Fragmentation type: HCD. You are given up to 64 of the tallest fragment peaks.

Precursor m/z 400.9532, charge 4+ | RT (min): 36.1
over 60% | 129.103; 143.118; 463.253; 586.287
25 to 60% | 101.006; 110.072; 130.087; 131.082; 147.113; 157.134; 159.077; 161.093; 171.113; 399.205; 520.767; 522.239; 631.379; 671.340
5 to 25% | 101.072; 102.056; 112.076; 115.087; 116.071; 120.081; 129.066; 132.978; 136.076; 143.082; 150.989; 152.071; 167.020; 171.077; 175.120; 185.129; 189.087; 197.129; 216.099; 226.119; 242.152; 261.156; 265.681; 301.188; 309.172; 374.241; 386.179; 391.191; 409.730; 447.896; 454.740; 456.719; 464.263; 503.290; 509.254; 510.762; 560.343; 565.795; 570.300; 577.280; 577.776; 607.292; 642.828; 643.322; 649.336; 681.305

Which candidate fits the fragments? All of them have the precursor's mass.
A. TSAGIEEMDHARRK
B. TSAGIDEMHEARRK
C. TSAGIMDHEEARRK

Select C (TSAGIMDHEEARRK). For the b and y ions, the match counts are 8 for A, 8 for B and 11 for C.

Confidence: very strong, 99%
Peaks accounted for:
102.056 → imm. E
110.072 → imm. H
129.103 → y1-H2O
130.087 → y1-NH3
147.113 → y1
161.093 → a2
171.077 → b2-H2O
189.087 → b2
216.099 → int(SAG)
242.152 → int(AGI)
265.681 → y4++
309.172 → y7+++
391.191 → y9+++
447.896 → y11+++
454.740 → y7-NH3++
463.253 → y7++
520.767 → y8++
577.280 → y9-H2O++
577.776 → y9-NH3++
586.287 → y9++
642.828 → y10++
671.340 → y11++